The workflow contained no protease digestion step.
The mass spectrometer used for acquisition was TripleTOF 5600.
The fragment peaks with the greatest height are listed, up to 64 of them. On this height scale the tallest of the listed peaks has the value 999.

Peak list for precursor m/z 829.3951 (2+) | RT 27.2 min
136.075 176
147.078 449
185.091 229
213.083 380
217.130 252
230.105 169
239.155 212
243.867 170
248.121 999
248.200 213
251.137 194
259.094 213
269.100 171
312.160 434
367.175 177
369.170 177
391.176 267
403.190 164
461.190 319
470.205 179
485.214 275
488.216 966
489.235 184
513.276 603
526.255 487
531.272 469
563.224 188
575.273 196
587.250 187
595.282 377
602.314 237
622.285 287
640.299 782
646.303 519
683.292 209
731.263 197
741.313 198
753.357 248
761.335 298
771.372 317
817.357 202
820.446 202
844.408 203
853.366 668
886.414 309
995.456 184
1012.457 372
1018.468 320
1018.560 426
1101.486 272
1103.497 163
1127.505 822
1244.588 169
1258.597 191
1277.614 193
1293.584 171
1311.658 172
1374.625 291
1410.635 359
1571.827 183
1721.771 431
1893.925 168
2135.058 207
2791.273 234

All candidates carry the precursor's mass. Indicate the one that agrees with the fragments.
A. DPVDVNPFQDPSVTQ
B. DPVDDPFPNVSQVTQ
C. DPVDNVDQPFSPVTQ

A, i.e. DPVDVNPFQDPSVTQ.

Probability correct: 99%
What each peak is:
y_1: 147.078
y_2: 248.121
y_5: 531.272
y_6: 646.303
y_9: 1018.468
b_2: 213.083
b_3: 312.160
b_5: 526.255
b_6: 640.299
b_9: 1012.457
b_10: 1127.505
b_13: 1410.635
y_5-H2O: 513.276
b_6-H2O: 622.285
b_9-NH3: 995.456
b_12-H2O: 1293.584
a_2: 185.091